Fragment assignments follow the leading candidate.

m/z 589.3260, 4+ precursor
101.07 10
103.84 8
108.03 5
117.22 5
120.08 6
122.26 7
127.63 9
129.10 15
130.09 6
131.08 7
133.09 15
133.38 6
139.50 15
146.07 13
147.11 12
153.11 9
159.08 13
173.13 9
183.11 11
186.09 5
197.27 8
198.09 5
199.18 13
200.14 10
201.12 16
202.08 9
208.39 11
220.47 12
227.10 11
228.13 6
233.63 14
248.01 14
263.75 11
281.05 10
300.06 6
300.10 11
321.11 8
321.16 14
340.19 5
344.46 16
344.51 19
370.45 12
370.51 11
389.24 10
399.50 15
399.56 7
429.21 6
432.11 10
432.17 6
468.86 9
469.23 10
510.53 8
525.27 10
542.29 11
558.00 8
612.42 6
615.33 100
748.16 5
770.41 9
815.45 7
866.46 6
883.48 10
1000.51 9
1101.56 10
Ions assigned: 101.07 a(2) | 129.10 y(1)-18 | 130.09 y(1)-17 | 147.11 y(1) | 200.14 a(3) | 228.13 b(3) | 389.24 y(3) | 429.21 b(5) | 469.23 PELE internal | 525.27 b(6)-17 | 542.29 b(6) | 615.33 y(5) | 770.41 b(8) | 815.45 y(7) | 866.46 b(9)-17 | 883.48 b(9) | 1000.51 y(9) | 1101.56 y(10)
Candidate peptides:
1. AGVSNLLDILSAVTGQSIPELEK | 99%
Elemental formula: C103H176N26O36
Theoretical neutral mass: 2353.2741 Da
Precursor error: +0.4 ppm
Intensity explained: 36%
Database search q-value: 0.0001
Protein: Tryptophan--tRNA ligase (trpS, P67589)
Protein positions: 241-263
Measured neutral mass: 2353.275 Da

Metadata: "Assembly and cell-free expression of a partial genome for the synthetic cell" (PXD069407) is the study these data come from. The sample: material: cell-free expression reaction (PURE system); time: 16 h at 37 °C; extract: tryptic digest. Peptides were produced with trypsin as the protease. MS used: Q Exactive.